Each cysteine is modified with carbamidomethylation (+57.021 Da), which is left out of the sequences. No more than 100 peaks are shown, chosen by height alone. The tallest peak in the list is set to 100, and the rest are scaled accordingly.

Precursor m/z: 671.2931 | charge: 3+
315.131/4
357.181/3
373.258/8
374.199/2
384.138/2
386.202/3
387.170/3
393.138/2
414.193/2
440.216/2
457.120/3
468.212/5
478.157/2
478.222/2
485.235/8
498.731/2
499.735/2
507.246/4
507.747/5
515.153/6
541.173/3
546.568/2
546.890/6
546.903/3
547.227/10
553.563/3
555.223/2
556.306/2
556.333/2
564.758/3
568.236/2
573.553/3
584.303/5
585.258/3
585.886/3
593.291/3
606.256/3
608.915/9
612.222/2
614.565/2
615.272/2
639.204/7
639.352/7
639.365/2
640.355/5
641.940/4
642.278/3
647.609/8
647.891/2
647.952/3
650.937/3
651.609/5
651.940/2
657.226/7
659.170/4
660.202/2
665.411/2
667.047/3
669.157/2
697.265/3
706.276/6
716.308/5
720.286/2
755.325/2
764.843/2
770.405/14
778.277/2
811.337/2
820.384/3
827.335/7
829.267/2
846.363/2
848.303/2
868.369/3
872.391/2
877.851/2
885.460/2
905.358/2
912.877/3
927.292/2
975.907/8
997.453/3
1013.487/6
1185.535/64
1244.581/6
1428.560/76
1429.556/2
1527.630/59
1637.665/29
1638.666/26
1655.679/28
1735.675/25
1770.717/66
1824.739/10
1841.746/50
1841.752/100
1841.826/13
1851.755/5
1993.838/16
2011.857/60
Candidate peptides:
1) AVADQVY[Phospho]GDQDMHEVVR 99%
Modifications: phosphorylation on Y7 | Monoisotopic mass: 2010.8507 Da | Matched intensity: 67% | Cleavages seen: 12 of 16 | Protein: OTU domain-containing protein 5 (OTUD5, Q96G74) | Taxon: Homo sapiens | Neutral mass: 2010.857 Da | Residues the ladder does not order: Q10-D11, H13-E14, V15-R17
Ions assigned:
ion	m/z
internal-ADQ	315.131
b4	357.181
y3	373.258
b5-17	468.212
b5	485.235
y8-17^2+	498.731
y8^2+	507.246
y8^2+ 13C	507.747
internal-VY[Phospho]GD	515.153
a6	556.306
y9^2+	564.758
b6	584.303
y5	639.352
y5 13C	640.355
y16^3+	647.609
y11-17^2+	706.276
y12-18^2+	755.325
y6	770.405
b7	827.335
y15-17^2+	912.877
y8	1013.487
y10	1185.535
y11	1428.560
y11 13C	1429.556
y12	1527.630
y13-18	1637.665
y13-18 13C	1638.666
y13	1655.679
y14	1770.717
y15-17	1824.739
y15	1841.752
p	2011.857

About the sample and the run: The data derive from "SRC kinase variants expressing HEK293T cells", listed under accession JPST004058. The sample comes from Homo sapiens. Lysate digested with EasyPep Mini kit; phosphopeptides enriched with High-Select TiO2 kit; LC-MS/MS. Experimental condition: strain: HEK293T; material: cell lysate; extract: TiO2 phosphopeptide enrichment. Proteins were cut into peptides with trypsin.